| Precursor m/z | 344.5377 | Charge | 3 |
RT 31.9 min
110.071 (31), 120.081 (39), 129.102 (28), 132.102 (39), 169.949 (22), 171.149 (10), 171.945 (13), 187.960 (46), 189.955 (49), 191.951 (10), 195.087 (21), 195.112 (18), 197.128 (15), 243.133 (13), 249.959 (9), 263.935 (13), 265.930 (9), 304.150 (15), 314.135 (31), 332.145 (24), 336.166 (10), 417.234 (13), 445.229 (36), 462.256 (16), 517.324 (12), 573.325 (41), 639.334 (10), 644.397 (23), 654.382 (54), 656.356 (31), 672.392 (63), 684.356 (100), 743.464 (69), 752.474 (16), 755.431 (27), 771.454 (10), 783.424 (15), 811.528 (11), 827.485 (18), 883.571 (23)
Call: HGHLKVVEL [secure]
Modifications: none | Calculated monoisotopic mass: 1030.5924 Da | Precursor mass error: -1.1 ppm | Backbone bonds with an ion: 7 of 8 | Protein's organism: Homo sapiens | Precursor neutral mass: 1030.591 Da
Fragment assignments: y1 at 132.102, b2 at 195.087, b3 at 332.145, b4 at 445.229, b5 at 573.325, b6 at 672.392, b7 at 771.454, y2-H2O at 243.133, b3-H2O at 314.135, b6-H2O at 654.382, a3 at 304.150, a4 at 417.234, a6 at 644.397, a7 at 743.464, imm(H) at 110.071

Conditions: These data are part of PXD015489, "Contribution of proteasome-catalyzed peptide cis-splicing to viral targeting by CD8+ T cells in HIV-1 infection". Source organism: Homo sapiens. No protease was added before measurement. Mass spectrometer: Orbitrap Fusion Lumos.